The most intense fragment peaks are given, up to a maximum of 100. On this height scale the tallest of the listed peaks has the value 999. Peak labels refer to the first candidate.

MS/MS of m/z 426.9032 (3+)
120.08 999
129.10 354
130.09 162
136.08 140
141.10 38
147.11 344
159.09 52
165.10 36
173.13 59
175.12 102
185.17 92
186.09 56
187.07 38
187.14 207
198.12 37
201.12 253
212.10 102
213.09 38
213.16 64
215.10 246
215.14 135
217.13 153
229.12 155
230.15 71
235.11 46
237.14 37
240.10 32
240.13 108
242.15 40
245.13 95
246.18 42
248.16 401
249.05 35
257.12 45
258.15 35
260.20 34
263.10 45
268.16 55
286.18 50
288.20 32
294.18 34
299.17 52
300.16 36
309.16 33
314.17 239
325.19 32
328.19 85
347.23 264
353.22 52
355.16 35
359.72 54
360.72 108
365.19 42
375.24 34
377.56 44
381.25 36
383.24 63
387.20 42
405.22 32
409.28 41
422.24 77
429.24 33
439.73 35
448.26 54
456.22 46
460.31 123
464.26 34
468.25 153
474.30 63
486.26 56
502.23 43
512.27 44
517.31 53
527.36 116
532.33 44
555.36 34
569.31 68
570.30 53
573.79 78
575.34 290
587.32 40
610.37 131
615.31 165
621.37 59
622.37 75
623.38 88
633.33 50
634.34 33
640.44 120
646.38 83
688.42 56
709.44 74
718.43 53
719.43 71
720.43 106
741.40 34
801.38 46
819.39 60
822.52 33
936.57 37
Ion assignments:
  147.11 y1 +K
  248.16 y2 +T
  347.23 y3 +V
  460.31 y4 +I
  575.34 y5 +D
  646.38 y6 +A
  258.15 b2 +EK
  486.26 b4 +ID
  633.33 b5 +F
  819.39 b7 +AD
  129.10 y1-H2O
  130.09 y1-NH3
  240.13 b2-H2O
  353.22 b3-H2O
  468.25 b4-H2O
  615.31 b5-H2O
  801.38 b7-H2O
  230.15 a2
  300.16 internal ADI
  328.19 internal DIV
  429.24 internal DIVT
  120.08 imm F
Top candidate: EKIDFADIVTK [99%]
Chemical formula: C58H95N13O19
Bonds covered: 8 of 10
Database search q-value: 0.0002
Precursor neutral mass: 1277.688 Da
Stretches of unproven order: E1-K2, I3-D4

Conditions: Experimental condition: strain: H9c2. Digestion: trypsin. Fragmentation: HCD.